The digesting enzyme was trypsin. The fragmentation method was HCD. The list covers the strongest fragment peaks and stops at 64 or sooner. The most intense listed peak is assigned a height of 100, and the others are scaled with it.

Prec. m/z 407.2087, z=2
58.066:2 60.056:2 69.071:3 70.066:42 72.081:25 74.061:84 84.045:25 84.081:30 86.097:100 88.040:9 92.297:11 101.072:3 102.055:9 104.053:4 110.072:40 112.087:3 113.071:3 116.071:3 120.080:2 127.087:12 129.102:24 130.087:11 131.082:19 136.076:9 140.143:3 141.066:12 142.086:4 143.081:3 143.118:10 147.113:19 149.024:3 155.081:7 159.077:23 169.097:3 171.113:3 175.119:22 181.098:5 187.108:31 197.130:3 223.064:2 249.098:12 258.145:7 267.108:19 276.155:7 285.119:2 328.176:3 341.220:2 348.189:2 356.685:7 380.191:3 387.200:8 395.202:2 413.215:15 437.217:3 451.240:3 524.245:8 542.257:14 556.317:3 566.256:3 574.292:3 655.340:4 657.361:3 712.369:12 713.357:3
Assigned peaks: y1 +K at 147.113; y7 at 655.340; y7(2+) at 328.176; y8 +G at 712.369; y8(2+) at 356.685; b2 +TG at 159.077; y1-18 at 129.102; y1-17 at 130.087; y2-17 at 187.108; b2-18 at 141.066; a1 at 74.061; a2 at 131.082; imm(P) at 70.066; imm(E-18) at 84.045; imm(K-17) at 84.081; imm(E) at 102.055
Plausible peptides:
1. TGPAGPEGK (prob. 80%)
2. TGPAGPGEK (prob. 5%)
3. something else (prob. 15%)
Neutral mass: 812.403 Da